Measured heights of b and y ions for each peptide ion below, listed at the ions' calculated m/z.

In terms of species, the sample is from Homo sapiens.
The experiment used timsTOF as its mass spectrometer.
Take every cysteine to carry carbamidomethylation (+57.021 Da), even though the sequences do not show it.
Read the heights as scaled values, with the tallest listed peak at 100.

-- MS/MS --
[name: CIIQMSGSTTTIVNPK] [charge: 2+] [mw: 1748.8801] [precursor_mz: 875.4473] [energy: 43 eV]
	(358.208 29) "y3"
	(387.206 100) "b3"
	(457.277 24) "y4"
	(671.409 73) "y6"
	(772.456 78) "y7"
	(1017.557 61) "y10"
	(1104.589 56) "y11"
	(1235.630 53) "y12"

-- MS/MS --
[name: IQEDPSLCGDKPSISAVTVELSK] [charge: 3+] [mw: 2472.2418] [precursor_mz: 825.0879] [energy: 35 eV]
	(242.150 48) "b2"
	(371.193 100) "b3"
	(476.271 60) "y4"
	(486.219 87) "b4"
	(615.851 44) "y12(2+)"
	(676.388 48) "y6"
	(770.869 74) "b14(2+)"
	(775.456 17) "y7"
	(783.388 29) "b7"
	(845.938 82) "y16(2+)"
	(846.493 71) "y8"
	(933.525 7) "y9"
	(943.419 80) "b8"
	(945.996 47) "y18(2+)"
	(994.522 48) "y19(2+)"
	(1052.036 67) "y20(2+)"
	(1116.557 89) "y21(2+)"
	(1164.075 31) "b22(2+)"
	(1180.586 69) "y22(2+)"
	(1230.694 35) "y12"

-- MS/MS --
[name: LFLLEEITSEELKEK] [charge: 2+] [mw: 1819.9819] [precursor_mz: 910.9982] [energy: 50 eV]
	(261.160 84) "b2"
	(276.155 36) "y2"
	(374.244 76) "b3"
	(404.250 55) "y3"
	(487.328 67) "b4"
	(517.334 100) "y4"
	(616.370 80) "b5"
	(646.377 48) "y5"
	(745.413 60) "b6"
	(775.420 61) "y6"
	(862.452 74) "y7"
	(959.545 42) "b8"
	(963.499 98) "y8"
	(1076.583 69) "y9"
	(1175.619 33) "b10"
	(1205.626 58) "y10"
	(1334.669 69) "y11"
	(1447.753 10) "y12"

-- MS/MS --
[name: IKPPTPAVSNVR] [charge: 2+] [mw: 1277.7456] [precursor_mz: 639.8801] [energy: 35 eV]
	(339.239 33) "b3"
	(475.262 69) "y4"
	(574.331 100) "y5"
	(645.368 40) "y6"
	(742.421 61) "y7"
	(843.468 60) "y8"
	(940.521 89) "y9"
	(1037.574 16) "y10"

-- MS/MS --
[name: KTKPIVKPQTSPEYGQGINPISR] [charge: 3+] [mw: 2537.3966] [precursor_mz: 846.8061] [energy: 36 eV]
	(586.331 39) "y5"
	(604.872 13) "b11(2+)"
	(665.841 100) "y12(2+)"
	(699.415 48) "y6"
	(717.919 52) "b13(2+)"
	(756.436 49) "y7"
	(795.545 24) "b7"
	(799.451 82) "b14(2+)"
	(872.437 54) "y16(2+)"
	(891.991 35) "b16(2+)"
	(941.516 34) "y9"
	(1091.087 33) "y20(2+)"
	(1104.580 21) "y10"
	(1155.134 43) "y21(2+)"
	(1233.622 15) "y11"